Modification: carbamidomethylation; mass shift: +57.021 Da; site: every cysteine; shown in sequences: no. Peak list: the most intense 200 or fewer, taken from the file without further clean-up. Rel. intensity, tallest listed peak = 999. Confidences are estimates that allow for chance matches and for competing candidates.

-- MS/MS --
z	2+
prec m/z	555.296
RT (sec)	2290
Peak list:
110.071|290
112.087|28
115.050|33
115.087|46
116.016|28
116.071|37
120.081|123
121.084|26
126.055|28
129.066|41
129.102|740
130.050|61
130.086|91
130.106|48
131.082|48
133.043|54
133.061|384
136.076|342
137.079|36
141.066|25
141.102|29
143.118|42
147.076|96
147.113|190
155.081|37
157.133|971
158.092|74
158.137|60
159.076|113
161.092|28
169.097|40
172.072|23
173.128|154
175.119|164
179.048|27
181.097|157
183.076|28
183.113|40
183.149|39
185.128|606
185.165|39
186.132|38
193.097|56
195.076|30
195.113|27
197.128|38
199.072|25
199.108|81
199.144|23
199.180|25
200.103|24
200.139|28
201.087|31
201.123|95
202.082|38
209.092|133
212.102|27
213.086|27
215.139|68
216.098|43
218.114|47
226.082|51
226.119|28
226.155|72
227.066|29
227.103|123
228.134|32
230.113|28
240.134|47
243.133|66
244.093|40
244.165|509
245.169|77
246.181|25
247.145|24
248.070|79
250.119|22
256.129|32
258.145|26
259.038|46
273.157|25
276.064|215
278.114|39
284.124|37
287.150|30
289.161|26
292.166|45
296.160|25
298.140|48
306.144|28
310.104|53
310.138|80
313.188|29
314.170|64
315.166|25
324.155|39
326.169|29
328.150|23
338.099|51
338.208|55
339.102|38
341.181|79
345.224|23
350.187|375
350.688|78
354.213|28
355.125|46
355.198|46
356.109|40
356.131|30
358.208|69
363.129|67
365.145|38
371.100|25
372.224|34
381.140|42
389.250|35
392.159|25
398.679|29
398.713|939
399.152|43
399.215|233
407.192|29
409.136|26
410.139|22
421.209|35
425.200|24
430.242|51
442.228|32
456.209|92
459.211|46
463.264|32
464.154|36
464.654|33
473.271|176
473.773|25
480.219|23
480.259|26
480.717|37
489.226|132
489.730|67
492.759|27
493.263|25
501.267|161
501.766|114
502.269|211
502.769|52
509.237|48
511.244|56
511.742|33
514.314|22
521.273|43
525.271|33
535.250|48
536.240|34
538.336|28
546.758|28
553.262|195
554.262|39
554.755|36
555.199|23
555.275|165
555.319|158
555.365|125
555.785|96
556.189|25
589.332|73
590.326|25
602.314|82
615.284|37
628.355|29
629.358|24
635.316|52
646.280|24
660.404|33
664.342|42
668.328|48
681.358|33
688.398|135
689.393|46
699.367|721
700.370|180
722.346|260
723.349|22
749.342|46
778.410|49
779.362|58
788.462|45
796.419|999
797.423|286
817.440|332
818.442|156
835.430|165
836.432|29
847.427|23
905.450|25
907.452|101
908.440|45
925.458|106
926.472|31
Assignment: ALEPPETQPK
Certainty: almost certain
Other possibilities: none close
Chemical formula: C49H80N12O17
Bonds covered: 8 of 9
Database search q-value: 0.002
Protein match: Isoform 2 of Cell division control protein 42 homolog (CDC42, Q2KJ93-2)
Location: 176-185
Order not shown by the fragments: A1-L2
Peak assignments: 129.102 [y1-H2O], 130.086 [y1-NH3], 130.106 [y1-H2O isotope], 147.113 [y1], 157.133 [a2], 158.137 [a2 isotope], 185.128 [b2], 186.132 [b2 isotope], 195.113 [int. PP], 199.108 [int. EP-CO], 209.092 [int. EP-H2O], 212.102 [int. TQ-H2O], 215.139 [int. LE-CO], 226.119 [int. QP], 226.155 [y2-H2O], 227.103 [int. EP], 230.113 [int. TQ], 243.133 [int. LE], 244.165 [y2], 245.169 [y2 isotope], 296.160 [b3-H2O], 306.144 [int. EPP-H2O], 310.138 [int. PET-H2O], 314.170 [b3], 324.155 [int. EPP], 328.150 [int. PET], 341.181 [y6-H2O++], 350.187 [y6++], 350.688 [y6++ isotope], 354.213 [y3-H2O], 355.198 [y3-NH3], 372.224 [y3], 398.713 [y7++], 399.215 [y7++ isotope], 425.200 [int. PPET], 456.209 [int. PETQ], 473.271 [y4], 553.262 [int. PPETQ], 554.262 [int. PPETQ isotope], 602.314 [y5], 681.358 [y6-H2O], 699.367 [y6], 700.370 [y6 isotope], 778.410 [y7-H2O], 796.419 [y7], 797.423 [y7 isotope], 907.452 [y8-H2O], 908.440 [y8-NH3], 925.458 [y8]

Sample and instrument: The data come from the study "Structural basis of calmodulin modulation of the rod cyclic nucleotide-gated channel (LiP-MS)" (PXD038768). Taxon: Bos taurus. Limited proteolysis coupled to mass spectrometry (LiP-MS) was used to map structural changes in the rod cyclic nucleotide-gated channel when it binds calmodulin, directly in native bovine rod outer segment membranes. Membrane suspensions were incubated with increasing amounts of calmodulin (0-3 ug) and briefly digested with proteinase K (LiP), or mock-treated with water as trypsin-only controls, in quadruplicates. The sample: material: rod outer segment membranes. Proteins were digested with trypsin. Precursors were fragmented using HCD; instrument: Orbitrap Exploris 480.